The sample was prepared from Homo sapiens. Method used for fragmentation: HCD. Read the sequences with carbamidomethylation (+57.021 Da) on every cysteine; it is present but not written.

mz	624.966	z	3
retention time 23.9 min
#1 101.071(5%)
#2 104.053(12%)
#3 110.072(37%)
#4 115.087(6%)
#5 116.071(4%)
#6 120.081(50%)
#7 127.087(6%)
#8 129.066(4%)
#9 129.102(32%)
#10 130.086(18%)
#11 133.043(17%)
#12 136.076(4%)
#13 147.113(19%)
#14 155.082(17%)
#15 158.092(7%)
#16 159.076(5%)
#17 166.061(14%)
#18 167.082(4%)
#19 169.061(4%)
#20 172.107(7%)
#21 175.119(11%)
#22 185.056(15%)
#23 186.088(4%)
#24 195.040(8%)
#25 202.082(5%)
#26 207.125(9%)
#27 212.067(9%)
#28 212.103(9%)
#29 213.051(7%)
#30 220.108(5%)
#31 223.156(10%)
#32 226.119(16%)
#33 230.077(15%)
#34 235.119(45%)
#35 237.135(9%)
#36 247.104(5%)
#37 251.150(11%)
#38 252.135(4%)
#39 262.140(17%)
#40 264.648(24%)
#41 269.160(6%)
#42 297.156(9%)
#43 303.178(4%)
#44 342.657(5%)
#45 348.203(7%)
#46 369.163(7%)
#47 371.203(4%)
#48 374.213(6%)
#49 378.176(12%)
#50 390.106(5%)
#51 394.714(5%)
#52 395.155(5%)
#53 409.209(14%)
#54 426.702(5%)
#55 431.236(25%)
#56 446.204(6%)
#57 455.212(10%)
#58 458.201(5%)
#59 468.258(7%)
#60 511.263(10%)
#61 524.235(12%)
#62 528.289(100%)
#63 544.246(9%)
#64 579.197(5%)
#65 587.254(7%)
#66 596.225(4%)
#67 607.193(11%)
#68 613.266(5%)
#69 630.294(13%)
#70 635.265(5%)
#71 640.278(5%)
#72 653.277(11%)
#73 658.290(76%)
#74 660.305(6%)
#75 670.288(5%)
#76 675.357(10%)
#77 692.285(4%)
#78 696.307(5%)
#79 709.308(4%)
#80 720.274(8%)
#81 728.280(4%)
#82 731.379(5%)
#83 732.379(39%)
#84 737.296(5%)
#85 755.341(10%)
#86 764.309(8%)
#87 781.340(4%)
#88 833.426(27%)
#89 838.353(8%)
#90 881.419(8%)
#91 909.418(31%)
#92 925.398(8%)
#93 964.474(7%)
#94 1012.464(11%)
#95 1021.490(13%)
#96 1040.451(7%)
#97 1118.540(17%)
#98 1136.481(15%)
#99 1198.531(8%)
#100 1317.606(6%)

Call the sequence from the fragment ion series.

Charge 3+ and m/z 624.966 put the neutral mass of the precursor at 1871.876 Da.

y ladder as read from the C-terminus, with water plus a proton (19.018) as the base:
y1 175.119: +156.101 = R
y 303.178: +128.059 = a gap (could be Q, or A + G, in either order)
y 374.213: +71.035 = A
y 431.236: +57.023 = G
y 528.289: +97.053 = P
y 675.357: +147.068 = F
y 732.379: +57.022 = G
y 833.426: +101.047 = T
y 964.474: +131.048 = M
y 1021.490: +57.016 = G
y 1118.540: +97.050 = P
Difference between MH+ and the last y ion: 754.34 = a gap that this step does not resolve

Stepping through the b ions from the N-terminus, beginning from a proton (1.007):
b 129.066: +128.059 = a gap (could be Q, or A + G, in either order)
b 544.246: +415.180 = a gap that this step does not resolve
b 658.290: +114.044 = perhaps N, or G + G
b 755.341: +97.051 = P
b 909.418: +154.077 = a gap (could be G + P, in either order)
b 1040.451: +131.033 = M
b 1198.531: +158.080 = a gap (could be A + S, or G + T, in either order)

So far the sequence reads {128.059}{415.180}{114.044}PPGMTGFPGA{128.059}R, with masses in place of the unread parts.

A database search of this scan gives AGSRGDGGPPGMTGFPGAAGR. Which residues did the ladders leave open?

AG weighs 128.059, for the gap of 128.059.
SRGD weighs 415.182, for the gap of 415.180.
GG weighs 114.043, for the gap of 114.044.
AG weighs 128.059, for the gap of 128.059.
Peptide mass: 1871.870 Da (calculated).

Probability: 0.99
Peak identities: y1 175.119, y3 303.178, y4 374.213, y5 431.236, y6 528.289, y6 2+ 264.648, y7 675.357, y8 732.379, y9 833.426, y10 964.474, y11 1021.490, y12 1118.540, b2 129.066, b6 544.246, b8 658.290, b9 755.341, b9 2+ 378.176, b10 2+ 426.702, b11 909.418, b11 2+ 455.212, b12 1040.451, b14 1198.531, y1-NH3 158.092, y6-NH3 511.263, b8-H2O 640.278, b11-H2O 2+ 446.204, a2 101.071, a8 630.294, a11 881.419, a12 1012.464, internal GP-CO 127.087, internal GP 155.082, internal TG 159.076, internal GGP 212.103, internal PGA 226.119, internal GDG 230.077, internal GPP 252.135, internal PGAA 297.156, M immonium 104.053, F immonium 120.081